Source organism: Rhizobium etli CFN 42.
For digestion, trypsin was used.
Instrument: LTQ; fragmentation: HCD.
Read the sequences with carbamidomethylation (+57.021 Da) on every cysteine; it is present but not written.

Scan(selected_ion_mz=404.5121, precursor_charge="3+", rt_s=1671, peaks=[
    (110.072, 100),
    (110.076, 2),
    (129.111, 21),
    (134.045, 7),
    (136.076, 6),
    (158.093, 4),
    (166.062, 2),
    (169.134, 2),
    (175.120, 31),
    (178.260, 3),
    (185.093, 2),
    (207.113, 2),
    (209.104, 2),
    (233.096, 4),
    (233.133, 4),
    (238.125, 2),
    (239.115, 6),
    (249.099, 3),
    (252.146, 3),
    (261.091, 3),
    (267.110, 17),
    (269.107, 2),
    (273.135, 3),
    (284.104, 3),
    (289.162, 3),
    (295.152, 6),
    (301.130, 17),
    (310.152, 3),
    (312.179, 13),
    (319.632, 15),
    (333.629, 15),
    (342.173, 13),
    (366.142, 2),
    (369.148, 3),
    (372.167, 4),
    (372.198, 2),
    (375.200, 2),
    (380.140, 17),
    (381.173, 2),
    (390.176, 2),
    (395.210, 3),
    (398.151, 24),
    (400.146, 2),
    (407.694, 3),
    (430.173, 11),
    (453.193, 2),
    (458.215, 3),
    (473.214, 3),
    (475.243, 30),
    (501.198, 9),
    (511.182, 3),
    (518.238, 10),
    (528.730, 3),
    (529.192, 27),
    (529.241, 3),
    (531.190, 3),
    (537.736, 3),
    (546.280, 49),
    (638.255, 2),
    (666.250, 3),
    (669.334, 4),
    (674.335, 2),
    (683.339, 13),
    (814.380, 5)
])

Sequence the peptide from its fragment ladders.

The precursor m/z of 404.5121 at charge 3+ translates to a neutral mass of 1210.514 Da.

Start at 19.018 (water plus a proton) and follow the y series from the C-terminus:
y1 175.120: +156.102 = R
y2 312.179: +137.059 = H
y3 475.243: +163.064 = Y
y4 546.280: +71.037 = A
y5 683.339: +137.059 = H
y6 814.380: +131.041 = M
From the final y ion to the whole peptide (MH+): 397.14 = an unread stretch

b series, read from the N-terminus, beginning at a proton (1.007):
b2 267.110: +266.103 = maybe E + H; order not shown
b3 398.151: +131.041 = M
b4 529.192: +131.041 = M
b5 666.250: +137.058 = H

Putting the steps together: {266.103}MMHAYHR. This is not a full sequence.

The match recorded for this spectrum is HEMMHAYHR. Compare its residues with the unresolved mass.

266.103 = HE (calculated 266.102)
Peptide mass: 1210.512 Da (calculated).

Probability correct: 99%
Annotation:
| m/z | ion |
|---|---|
| 110.072 | Imm-H |
| 136.076 | Imm-Y |
| 158.093 | y1-NH3 |
| 175.120 | y1 |
| 209.104 | internal-HA |
| 233.096 | internal-EM-CO |
| 238.125 | y3 2+ |
| 239.115 | a2 |
| 249.099 | b2-H2O |
| 261.091 | internal-EM |
| 267.110 | b2 |
| 269.107 | internal-MH |
| 273.135 | internal-YH-CO |
| 295.152 | y2-NH3 |
| 301.130 | internal-YH |
| 312.179 | y2 |
| 333.629 | b5 2+ |
| 342.173 | y5 2+ |
| 369.148 | b6 2+ |
| 372.167 | internal-HAY |
| 380.140 | b3-H2O |
| 398.151 | b3 |
| 400.146 | internal-MMH |
| 407.694 | y6 2+ |
| 458.215 | y3-NH3 |
| 473.214 | y7 2+ |
| 475.243 | y3 |
| 501.198 | a4 |
| 511.182 | b4-H2O |
| 528.730 | y8-H2O 2+ |
| 529.192 | b4 |
| 537.736 | y8 2+ |
| 546.280 | y4 |
| 638.255 | a5 |
| 666.250 | b5 |
| 683.339 | y5 |
| 814.380 | y6 |